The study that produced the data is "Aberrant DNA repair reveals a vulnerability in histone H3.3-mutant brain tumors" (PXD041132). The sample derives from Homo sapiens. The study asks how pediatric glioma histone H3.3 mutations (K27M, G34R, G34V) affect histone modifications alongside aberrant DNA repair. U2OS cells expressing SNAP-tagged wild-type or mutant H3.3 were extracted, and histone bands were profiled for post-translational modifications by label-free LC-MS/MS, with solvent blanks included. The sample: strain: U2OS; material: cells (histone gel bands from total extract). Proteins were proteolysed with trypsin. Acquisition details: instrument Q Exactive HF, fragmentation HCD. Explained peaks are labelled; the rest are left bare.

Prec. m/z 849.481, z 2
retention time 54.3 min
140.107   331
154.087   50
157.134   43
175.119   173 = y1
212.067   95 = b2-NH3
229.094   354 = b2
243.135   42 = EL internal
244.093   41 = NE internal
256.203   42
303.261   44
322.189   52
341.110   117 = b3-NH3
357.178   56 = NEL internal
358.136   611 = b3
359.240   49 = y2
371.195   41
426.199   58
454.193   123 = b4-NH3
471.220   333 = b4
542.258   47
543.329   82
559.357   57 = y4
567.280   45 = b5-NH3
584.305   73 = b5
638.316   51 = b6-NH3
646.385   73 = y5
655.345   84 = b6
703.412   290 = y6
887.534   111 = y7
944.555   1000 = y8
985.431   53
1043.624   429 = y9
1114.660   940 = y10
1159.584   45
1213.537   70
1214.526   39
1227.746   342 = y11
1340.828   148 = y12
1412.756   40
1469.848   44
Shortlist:
- NNELIAVGK(prop)GSSLK(prop)R	90%
Share of listed intensity explained: 84%; Bonds covered: 12 of 14; Protein's organism: Homo sapiens; Order not shown by the fragments: S12-L13